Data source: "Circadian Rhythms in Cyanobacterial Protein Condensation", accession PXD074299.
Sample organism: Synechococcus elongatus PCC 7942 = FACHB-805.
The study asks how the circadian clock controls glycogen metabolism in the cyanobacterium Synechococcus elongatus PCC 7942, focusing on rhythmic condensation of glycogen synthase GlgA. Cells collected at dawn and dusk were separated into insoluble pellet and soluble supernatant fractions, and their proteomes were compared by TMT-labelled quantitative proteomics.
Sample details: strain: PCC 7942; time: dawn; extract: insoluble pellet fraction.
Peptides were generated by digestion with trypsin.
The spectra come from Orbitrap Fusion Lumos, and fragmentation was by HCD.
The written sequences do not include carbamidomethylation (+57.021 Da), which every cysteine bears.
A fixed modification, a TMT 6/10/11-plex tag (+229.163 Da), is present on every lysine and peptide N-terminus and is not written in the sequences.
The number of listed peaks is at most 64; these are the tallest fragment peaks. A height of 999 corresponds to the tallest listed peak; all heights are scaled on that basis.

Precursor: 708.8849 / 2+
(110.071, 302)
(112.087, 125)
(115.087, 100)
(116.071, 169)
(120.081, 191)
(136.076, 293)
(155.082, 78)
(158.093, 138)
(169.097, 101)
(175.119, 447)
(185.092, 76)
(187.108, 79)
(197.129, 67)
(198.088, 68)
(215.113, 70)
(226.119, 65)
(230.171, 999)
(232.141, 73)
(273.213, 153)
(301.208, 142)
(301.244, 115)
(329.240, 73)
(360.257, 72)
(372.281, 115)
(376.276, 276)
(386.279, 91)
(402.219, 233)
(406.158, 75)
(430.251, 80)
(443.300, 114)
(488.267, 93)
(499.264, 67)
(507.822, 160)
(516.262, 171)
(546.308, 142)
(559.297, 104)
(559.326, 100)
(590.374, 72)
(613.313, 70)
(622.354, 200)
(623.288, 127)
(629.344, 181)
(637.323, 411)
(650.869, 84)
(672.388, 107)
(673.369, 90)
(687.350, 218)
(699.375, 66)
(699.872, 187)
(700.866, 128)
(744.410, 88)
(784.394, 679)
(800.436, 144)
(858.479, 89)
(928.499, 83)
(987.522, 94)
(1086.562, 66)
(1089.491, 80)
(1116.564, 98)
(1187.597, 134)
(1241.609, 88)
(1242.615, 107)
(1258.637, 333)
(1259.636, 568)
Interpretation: AQ[Deamidated]EQLQSAVGR - firm, 99%
PTMs: deamidation on Q2
Molecular formula: C56[13C]4H102N17[15N]O21
Calculated monoisotopic mass: 1415.7571 Da
Matched intensity: 30%
Cleavages seen: 9 of 10
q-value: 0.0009
Protein match: Membrane-associated 30 kD protein-like (Synpcc7942_0794, Q31Q43)
Location: 148-158
Organism: Synechococcus elongatus
Residues the ladder does not order: S7-A8
Fragment annotation: 175.119 [y(1)+]; 232.141 [y(2)+]; 858.479 [y(8)+]; 987.522 [y(9)+]; 1116.564 [y(10)+]; 301.208 [b(1)+]; 430.251 [b(2)+]; 559.297 [b(3)+]; 687.350 [b(4)+]; 800.436 [b(5)+]; 928.499 [b(6)+]; 1086.562 [b(8)+]; 158.093 [y(1)-NH3+]; 215.113 [y(2)-NH3+]; 273.213 [a(1)+]; 112.087 [imm(R-NH3)]; 230.171 [tag ion]